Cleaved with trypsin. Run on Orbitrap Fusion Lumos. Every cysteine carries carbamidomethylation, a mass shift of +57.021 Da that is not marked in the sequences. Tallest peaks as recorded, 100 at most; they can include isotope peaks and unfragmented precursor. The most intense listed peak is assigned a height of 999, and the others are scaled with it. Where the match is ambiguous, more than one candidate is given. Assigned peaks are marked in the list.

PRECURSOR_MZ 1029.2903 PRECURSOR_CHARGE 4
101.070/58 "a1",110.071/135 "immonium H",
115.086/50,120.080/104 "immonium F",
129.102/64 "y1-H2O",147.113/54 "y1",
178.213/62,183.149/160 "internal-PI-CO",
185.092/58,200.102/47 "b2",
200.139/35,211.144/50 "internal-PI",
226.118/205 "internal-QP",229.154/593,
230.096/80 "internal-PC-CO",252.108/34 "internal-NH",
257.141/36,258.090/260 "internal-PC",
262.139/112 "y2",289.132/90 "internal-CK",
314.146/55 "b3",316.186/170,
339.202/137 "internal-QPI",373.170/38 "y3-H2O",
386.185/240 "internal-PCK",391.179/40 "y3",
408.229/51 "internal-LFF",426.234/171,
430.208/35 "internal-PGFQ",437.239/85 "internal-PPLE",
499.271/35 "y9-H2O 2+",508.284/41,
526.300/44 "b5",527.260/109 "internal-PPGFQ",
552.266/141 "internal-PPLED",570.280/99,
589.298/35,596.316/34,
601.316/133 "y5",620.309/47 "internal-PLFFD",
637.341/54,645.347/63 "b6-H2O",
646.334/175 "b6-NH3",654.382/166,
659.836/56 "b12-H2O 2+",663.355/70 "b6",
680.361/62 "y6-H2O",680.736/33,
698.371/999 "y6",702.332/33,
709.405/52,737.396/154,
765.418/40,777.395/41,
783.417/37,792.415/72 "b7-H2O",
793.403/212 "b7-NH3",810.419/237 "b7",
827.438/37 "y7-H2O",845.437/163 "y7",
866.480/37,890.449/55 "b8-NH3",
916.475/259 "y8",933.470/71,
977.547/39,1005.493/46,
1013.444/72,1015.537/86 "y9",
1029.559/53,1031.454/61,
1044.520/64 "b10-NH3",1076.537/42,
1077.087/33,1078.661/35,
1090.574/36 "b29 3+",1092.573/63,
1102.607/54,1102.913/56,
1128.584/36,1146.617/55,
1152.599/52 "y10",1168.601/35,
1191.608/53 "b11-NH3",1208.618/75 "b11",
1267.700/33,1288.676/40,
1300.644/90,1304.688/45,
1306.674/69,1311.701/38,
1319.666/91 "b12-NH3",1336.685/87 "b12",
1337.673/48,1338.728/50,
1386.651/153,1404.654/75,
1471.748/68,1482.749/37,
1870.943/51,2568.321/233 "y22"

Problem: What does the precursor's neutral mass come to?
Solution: 4113.132 Da; that is (m/z − 1.00728) times 4.

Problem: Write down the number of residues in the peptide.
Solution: Number of residues: 36.

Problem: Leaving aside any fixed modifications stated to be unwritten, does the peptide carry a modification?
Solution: No, none.

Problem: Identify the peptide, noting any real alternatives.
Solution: QANLVHFPPGFQPIPCKPLFFDLALNHVAFPPLEDK 0.99

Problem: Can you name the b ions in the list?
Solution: b2, b3, b5, b6, b7, b11, b12 and b29.

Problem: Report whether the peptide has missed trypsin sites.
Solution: Missed cleavages: none.

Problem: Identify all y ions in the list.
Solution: y1, y2, y3, y5, y6, y7, y8, y9, y10 and y22.